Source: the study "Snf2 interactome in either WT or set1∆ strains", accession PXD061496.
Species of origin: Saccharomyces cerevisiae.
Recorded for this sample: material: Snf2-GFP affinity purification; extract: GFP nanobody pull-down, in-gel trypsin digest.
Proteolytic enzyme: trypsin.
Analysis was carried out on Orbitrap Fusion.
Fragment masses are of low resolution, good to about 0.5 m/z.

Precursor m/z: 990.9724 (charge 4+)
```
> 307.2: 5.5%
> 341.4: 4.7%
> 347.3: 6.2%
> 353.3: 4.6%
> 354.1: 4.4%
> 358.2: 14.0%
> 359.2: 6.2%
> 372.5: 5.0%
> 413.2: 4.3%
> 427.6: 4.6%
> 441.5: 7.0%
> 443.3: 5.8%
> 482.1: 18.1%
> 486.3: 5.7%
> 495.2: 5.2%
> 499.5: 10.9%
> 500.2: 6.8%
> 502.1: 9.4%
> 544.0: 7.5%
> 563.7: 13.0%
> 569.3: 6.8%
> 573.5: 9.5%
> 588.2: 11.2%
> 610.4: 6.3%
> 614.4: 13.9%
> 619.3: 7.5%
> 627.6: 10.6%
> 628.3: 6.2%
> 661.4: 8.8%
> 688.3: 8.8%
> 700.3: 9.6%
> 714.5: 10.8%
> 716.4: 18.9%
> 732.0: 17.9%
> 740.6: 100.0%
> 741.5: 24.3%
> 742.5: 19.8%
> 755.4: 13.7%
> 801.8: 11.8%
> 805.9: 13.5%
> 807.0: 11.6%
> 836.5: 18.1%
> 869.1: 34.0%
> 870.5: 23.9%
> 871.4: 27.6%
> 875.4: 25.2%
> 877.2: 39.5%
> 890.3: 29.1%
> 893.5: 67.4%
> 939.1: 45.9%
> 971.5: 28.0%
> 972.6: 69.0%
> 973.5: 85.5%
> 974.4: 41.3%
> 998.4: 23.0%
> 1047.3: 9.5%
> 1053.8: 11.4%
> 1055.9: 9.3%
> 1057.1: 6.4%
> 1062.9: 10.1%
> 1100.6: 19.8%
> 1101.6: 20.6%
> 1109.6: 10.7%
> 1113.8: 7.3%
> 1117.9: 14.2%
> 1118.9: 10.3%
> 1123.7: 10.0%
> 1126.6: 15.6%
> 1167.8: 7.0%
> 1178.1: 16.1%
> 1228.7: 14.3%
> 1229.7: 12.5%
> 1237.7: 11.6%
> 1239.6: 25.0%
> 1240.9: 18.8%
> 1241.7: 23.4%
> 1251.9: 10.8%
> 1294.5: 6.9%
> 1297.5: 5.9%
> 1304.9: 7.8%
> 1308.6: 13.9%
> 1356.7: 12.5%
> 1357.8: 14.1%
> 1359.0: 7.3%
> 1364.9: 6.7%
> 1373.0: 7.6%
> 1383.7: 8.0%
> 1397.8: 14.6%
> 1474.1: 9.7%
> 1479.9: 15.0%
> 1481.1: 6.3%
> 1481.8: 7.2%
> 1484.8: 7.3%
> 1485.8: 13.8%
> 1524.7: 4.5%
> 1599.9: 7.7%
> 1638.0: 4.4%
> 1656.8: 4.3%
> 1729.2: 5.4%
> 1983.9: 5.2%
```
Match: FQALQQQQQQQQNQQQQN(+0.98)QQPQQQQQQQQNPK, probability 0.15 or FQALQQQQQQQQN(+0.98)QQQQNQQPQQQQQQQQNPK, probability 0.15 or FQALQQQQQQQQNQQQQNQQPQQ(+0.98)QQQQQQNPK, probability 0.10 or FQALQQQQQQQQNQQQQNQ(+0.98)QPQQQQQQQQNPK, probability 0.05
Annotated peaks, taking the likeliest candidate: 347.3: b3, 358.2: y3, 443.3: b4-NH3, 486.3: y4, 588.2: b5, 614.4: y5, 716.4: b6, 740.6: y12 2+, 870.5: y7, 972.6: b8, 998.4: y8, 1055.9: b17 2+, 1100.6: b9, 1109.6: y9-NH3 or y18-NH3 2+, 1113.8: b18 2+, 1126.6: y9, 1228.7: b10, 1229.7: b10 iso1, 1237.7: y10-NH3, 1239.6: y20 2+, 1241.7: b20 2+, 1356.7: b11, 1479.9: y12, 1481.1: y12 iso1, 1484.8: b12